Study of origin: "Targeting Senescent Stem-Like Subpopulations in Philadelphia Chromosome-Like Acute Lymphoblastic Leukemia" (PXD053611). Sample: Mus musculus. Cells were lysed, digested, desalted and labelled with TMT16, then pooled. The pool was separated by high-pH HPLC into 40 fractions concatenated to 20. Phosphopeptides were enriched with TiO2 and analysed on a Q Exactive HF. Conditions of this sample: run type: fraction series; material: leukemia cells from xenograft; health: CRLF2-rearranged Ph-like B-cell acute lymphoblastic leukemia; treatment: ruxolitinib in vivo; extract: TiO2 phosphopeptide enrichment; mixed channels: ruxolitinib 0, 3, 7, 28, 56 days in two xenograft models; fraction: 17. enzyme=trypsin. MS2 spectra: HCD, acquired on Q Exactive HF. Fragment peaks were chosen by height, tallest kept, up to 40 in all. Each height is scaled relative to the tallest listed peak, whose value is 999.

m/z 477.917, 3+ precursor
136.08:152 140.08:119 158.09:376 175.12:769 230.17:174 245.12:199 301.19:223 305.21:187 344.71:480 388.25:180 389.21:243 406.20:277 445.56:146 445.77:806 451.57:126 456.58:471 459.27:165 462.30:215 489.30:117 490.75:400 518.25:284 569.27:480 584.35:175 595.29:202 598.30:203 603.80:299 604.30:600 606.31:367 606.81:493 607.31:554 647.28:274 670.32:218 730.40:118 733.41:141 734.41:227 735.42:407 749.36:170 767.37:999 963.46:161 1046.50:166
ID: [TMTpro]-M[Oxidation]GRPTYGSSR
Confidence in the match: high, 99%
Modified residues: a TMTpro tag on the N-terminus and oxidation on M1
Molecular formula: C53[13C]7H99N17[15N]2O19S
Calculated mass: 1430.7261 Da
Measured neutral mass: 1430.729 Da
Termini: one end was not made by the enzyme
Residues the ladder does not order: G2-R3, G7-S9
Peak assignments:
| m/z | ion |
|---|---|
| 136.08 | imm. Y |
| 158.09 | y1-NH3 |
| 175.12 | y1 |
| 245.12 | y2-NH3 |
| 305.21 | whole tag |
| 406.20 | y4 |
| 456.58 | parent-CH4SO+++ |
| 490.75 | y9++ |
| 569.27 | y5 |
| 670.32 | y6 |
| 749.36 | y7-H2O |
| 767.37 | y7 |
| 963.46 | y9-NH3 |